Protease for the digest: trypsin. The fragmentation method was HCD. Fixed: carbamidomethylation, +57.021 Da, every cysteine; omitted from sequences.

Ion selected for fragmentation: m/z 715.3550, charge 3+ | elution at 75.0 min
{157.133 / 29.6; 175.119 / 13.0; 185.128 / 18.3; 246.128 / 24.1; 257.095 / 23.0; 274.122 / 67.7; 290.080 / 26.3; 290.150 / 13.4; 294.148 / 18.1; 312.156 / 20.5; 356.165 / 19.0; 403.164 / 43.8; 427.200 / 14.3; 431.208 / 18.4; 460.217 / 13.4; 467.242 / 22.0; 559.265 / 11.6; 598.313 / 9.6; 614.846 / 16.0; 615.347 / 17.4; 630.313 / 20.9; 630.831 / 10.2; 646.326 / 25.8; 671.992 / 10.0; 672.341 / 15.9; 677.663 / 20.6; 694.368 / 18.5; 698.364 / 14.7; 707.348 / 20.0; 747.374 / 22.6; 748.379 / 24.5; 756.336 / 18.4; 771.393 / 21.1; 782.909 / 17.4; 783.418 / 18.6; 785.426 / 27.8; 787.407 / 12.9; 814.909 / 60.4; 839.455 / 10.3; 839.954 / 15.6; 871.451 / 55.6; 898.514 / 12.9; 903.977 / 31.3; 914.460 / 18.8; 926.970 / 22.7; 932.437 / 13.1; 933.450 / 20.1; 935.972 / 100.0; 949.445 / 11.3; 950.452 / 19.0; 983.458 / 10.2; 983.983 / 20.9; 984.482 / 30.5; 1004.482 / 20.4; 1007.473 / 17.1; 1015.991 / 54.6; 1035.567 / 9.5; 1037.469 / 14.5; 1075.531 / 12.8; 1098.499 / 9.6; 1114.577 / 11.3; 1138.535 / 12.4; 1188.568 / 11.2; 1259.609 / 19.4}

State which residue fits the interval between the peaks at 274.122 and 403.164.
The distance between the peaks is 129.042, which fits the residue mass of glutamate (E), 129.043.

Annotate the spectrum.
y15 2+ 935.972, b2 274.122, y13 2+ 814.909, y14 2+ 871.451, y16 2+ 1015.991, b3 403.164, y15-CH4SO 2+ 903.977, y16-CH4SO 2+ M+1 984.482, y6 785.426, int(CE) 290.080, a2 246.128, y15-H2O 2+ 926.970, y12 2+ 771.393, y16-CH4SO 2+ 983.983, y16 3+ 677.663, y3 431.208, y2 294.148, y13-CH4SO 2+ 782.909, y16-NH3 2+ 1007.473, y14-CH4SO 2+ M+1 839.954, y7 898.514, y4 559.265, y14-CH4SO 2+ 839.455, y8 1035.567

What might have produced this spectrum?
1. ICELSFETEHILLQHM[Oxidation]K - 99%